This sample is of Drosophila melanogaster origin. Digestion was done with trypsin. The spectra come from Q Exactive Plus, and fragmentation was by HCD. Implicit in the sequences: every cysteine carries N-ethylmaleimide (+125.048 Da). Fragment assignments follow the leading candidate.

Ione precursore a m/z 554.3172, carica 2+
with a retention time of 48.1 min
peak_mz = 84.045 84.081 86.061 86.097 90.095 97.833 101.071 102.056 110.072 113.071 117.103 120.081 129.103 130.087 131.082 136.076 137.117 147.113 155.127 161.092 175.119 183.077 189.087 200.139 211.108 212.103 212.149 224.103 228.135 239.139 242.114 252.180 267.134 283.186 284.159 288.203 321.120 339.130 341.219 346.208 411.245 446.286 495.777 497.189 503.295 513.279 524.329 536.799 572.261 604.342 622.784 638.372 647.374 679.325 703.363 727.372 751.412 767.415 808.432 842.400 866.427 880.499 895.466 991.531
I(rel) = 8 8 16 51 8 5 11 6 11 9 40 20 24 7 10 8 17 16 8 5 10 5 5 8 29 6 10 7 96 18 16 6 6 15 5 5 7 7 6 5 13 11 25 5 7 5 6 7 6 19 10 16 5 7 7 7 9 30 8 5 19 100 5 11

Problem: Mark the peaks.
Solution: 155.127 y1; 212.149 y2; 283.186 y3; 411.245 y4; 524.329 y5; 638.372 y6; 767.415 y7; 880.499 y8; 228.135 b2; 341.219 b3; 137.117 y1-H2O; 991.531 y9-NH3; 495.777 y9-H2O++; 211.108 b2-NH3; 200.139 a2; 84.045 immonium E-H2O; 86.097 immonium L/I; 101.071 immonium Q; 102.056 immonium E

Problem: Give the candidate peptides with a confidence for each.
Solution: VQLENIQAGK[Label:13C(6)15N(2)], probability 99%

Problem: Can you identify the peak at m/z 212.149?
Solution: The ion y2 accounts for m/z 212.149: the last 2 residues (GK), charge 1+.

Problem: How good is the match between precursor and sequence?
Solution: m/z calculated: 554.3160. Resulting error: +2.1 ppm.

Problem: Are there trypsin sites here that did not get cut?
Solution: It has none.

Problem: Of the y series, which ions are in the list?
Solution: y1, y2, y3, y4, y5, y6, y7 and y8.